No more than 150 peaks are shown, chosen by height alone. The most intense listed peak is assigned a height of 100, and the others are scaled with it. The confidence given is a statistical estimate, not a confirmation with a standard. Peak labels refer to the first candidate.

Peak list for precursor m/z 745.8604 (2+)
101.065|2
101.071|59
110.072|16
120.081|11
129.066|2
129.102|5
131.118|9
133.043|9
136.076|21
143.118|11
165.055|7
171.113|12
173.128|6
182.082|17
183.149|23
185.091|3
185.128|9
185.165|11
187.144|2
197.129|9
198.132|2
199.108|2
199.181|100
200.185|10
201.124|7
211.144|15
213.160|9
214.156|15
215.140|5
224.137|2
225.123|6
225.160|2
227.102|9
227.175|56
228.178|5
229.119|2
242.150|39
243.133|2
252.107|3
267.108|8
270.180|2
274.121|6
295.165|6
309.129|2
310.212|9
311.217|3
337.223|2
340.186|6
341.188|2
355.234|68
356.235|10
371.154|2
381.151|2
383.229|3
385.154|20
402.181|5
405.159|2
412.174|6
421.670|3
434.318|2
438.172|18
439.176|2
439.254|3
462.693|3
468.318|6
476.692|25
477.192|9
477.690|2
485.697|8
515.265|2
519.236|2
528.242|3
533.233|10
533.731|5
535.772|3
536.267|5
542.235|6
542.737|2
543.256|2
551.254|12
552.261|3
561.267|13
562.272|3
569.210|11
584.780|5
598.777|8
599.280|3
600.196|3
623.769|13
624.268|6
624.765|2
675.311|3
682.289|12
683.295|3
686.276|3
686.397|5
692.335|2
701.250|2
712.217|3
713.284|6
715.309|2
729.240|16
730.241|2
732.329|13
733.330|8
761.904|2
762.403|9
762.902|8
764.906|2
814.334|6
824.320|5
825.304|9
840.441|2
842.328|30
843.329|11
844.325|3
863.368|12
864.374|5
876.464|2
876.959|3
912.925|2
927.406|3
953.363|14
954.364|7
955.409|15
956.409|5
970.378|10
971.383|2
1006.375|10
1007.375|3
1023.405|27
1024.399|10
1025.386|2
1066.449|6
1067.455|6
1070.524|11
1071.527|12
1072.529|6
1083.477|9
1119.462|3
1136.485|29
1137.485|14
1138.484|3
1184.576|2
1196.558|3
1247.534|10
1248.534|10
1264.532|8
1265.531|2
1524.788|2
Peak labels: 182.082 (y1) | 295.165 (y2) | 561.267 (y4) | 675.311 (y5) | 732.329 (y6) | 863.368 (y7) | 1023.405 (y8) | 1136.485 (y9) | 1264.532 (y10) | 227.175 (b2) | 355.234 (b3) | 468.318 (b4) | 1196.558 (b10) | 598.777 (b10 2+) | 543.256 (y4-H2O) | 715.309 (y6-NH3) | 1006.375 (y8-NH3) | 1119.462 (y9-NH3) | 1247.534 (y10-NH3) | 623.769 (y10-H2O 2+) | 337.223 (b3-H2O) | 199.181 (a2) | 309.129 (int GNH) | 381.151 (int NHE) | 402.181 (int QLC[Carbamidomethyl]) | 405.159 (int LC[Carbamidomethyl]M) | 438.172 (int GNHE) | 515.265 (int LQLC[Carbamidomethyl]) | 101.071 (imm. Q) | 110.072 (imm. H) | 133.043 (imm. C(cam)) | 136.076 (imm. Y) | 200.185 (a2 iso1) | 228.178 (b2 iso1) | 356.235 (b3 iso1) | 439.176 (int GNHE iso1) | 562.272 (y4 iso1) | 599.280 (b10 2+ iso1) | 624.268 (y10-H2O 2+ iso1) | 624.765 (y10-H2O 2+ iso2) | 733.330 (y6 iso1) | 864.374 (y7 iso1) | 1007.375 (y8-NH3 iso1) | 1024.399 (y8 iso1) | 1137.485 (y9 iso1) | 1138.484 (y9 iso2) | 1248.534 (y10-NH3 iso1) | 1265.531 (y10 iso1)
Call: ILQLC[Carbamidomethyl]MGNHELY [0.99]
Modified residues: carbamidomethylation on C5; Formula: C65H103N17O19S2; Matched intensity: 48%; Backbone bonds with an ion: 9 of 11

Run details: Species: Homo sapiens. Recorded for this sample: material: formalin-fixed paraffin-embedded tumor tissue; clinical group: diffuse large B-cell lymphoma; mixed: patient tumor and super-SILAC cell line standard; extract: tryptic peptides, strong anion exchange fractionation. MS2 fragmentation method: HCD.